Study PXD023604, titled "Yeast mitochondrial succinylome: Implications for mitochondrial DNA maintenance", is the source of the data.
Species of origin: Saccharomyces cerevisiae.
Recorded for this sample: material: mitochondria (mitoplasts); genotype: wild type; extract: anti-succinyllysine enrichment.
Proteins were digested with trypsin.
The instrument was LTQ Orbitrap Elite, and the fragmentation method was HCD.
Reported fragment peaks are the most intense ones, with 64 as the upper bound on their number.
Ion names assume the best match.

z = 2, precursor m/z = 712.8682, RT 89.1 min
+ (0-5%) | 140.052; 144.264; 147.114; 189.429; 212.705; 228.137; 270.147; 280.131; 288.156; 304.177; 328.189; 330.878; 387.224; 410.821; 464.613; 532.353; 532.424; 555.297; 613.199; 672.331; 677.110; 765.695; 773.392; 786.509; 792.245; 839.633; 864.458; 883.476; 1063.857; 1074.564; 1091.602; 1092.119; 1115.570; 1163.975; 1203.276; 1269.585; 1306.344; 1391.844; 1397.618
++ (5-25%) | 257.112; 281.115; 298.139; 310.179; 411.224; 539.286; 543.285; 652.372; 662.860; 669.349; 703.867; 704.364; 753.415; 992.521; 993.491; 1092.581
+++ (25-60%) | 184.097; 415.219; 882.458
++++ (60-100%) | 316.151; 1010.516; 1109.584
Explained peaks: 147.11 (y1), 228.14 (int(VQ)), 288.16 (a2), 298.14 (b2-H2O), 310.18 (y2), 316.15 (b2), 328.19 (int(K[Succinyl]V)), 387.22 (a3), 411.22 (y3), 415.22 (b3), 539.29 (y4), 543.29 (b4), 555.30 (y9^2+), 652.37 (y5), 669.35 (y10^2+), 672.33 (b5), 703.87 (precursor-H2O^2+), 704.36 (precursor-NH3^2+), 753.42 (y6), 864.46 (y7-H2O), 882.46 (y7), 992.52 (y8-H2O), 993.49 (y8-NH3), 1010.52 (y8), 1109.58 (y9), 1115.57 (b9)
Candidate: SK[Succinyl]VQETLQTYK, 90%
Modifications: succinylation on K2
Formula: C62H101N15O23
Matched intensity: 78%
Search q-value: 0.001
Neutral mass: 1423.722 Da
Termini: one end was not made by the enzyme
Order taken from the database: none